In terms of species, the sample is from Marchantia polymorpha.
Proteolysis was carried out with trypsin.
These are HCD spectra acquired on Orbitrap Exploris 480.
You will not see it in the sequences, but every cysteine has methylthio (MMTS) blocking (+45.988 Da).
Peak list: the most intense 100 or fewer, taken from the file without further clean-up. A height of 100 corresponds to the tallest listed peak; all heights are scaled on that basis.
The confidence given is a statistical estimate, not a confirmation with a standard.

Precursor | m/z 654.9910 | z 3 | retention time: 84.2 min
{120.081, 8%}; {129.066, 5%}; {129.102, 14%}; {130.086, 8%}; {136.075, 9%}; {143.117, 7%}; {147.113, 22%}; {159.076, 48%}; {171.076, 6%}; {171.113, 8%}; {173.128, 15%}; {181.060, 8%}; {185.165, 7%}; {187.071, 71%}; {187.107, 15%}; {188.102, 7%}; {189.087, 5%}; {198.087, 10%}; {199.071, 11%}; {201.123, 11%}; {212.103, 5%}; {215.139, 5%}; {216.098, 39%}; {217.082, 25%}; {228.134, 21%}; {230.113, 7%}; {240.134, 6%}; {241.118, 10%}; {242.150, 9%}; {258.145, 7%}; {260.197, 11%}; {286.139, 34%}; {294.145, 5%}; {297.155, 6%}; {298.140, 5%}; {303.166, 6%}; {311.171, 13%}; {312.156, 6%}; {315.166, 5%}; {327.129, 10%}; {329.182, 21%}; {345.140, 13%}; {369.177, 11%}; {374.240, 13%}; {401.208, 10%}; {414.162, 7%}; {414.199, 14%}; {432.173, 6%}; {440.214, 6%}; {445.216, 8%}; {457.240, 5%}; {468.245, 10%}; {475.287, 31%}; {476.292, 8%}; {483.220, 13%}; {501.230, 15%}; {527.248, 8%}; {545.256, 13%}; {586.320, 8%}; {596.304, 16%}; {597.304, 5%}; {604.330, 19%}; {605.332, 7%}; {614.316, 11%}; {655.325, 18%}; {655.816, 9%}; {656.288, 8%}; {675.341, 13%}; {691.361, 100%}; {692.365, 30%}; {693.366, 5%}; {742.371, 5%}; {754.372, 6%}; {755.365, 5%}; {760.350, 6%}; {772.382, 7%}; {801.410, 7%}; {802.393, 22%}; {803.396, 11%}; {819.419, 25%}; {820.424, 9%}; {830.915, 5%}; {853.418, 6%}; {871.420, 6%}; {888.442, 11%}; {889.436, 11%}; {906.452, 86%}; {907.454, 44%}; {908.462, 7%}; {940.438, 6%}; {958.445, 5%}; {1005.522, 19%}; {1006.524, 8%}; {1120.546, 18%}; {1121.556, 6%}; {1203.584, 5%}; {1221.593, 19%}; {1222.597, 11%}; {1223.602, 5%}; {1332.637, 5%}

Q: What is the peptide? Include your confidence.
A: DAVQSLQTDVSQSETNLK [0.99]

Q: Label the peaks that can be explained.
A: 147.113 is y_1, 260.197 is y_2, 374.240 is y_3, 475.287 is y_4, 604.330 is y_5, 691.361 is y_6, 819.419 is y_7, 906.452 is y_8, 1005.522 is y_9, 1120.546 is y_10, 1221.593 is y_11, 187.071 is b_2, 286.139 is b_3, 414.199 is b_4, 501.230 is b_5, 614.316 is b_6, 742.371 is b_7, 958.445 is b_9, 129.102 is y_1-H2O, 130.086 is y_1-NH3, 586.320 is y_5-H2O, 801.410 is y_7-H2O, 802.393 is y_7-NH3, 401.208 is y_7-H2O²⁺, 888.442 is y_8-H2O, 445.216 is y_8-NH3²⁺, 1203.584 is y_11-H2O, 1332.637 is y_12-NH3, 483.220 is b_5-H2O, 596.304 is b_6-H2O, 940.438 is b_9-H2O, 159.076 is a_2, 258.145 is a_3, 143.117 is internal AV-CO, 171.113 is internal AV, 173.128 is internal SL-CO, 187.107 is internal VS, 188.102 is internal QS-CO, 189.087 is internal TD-CO, 198.087 is internal QS-H2O, 199.071 is internal TD-H2O, 201.123 is internal SL, 212.103 is internal QT-H2O, 216.098 is internal QS, 217.082 is internal TD, 228.134 is internal VQ, 230.113 is internal QT, 242.150 is internal LQ, 297.155 is internal VQS-H2O, 311.171 is internal QSL-H2O, 315.166 is internal VQS, 327.129 is internal QTD-H2O, 329.182 is internal QSL, 345.140 is internal QTD, 432.173 is internal SQSE, 457.240 is internal QSLQ, 476.292 is y_4 13C, 597.304 is b_6-H2O 13C, 605.332 is y_5 13C, 692.365 is y_6 13C, 693.366 is y_6 13C2, 803.396 is y_7-NH3 13C, 820.424 is y_7 13C, 907.454 is y_8 13C, 908.462 is y_8 13C2, 1006.524 is y_9 13C, 1121.556 is y_10 13C, 1222.597 is y_11 13C, 1223.602 is y_11 13C2

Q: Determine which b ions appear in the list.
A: b2, b3, b4, b5, b6, b7 and b9.

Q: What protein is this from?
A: Uncharacterized protein (AXG93_3256s1110, A0A176VM78), residues 727 to 744; it is shared, with other genes numbering 1.

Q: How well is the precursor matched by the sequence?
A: Expected m/z 654.9920; deviation -1.5 ppm.

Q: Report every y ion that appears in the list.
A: y1, y2, y3, y4, y5, y6, y7, y8, y9, y10 and y11.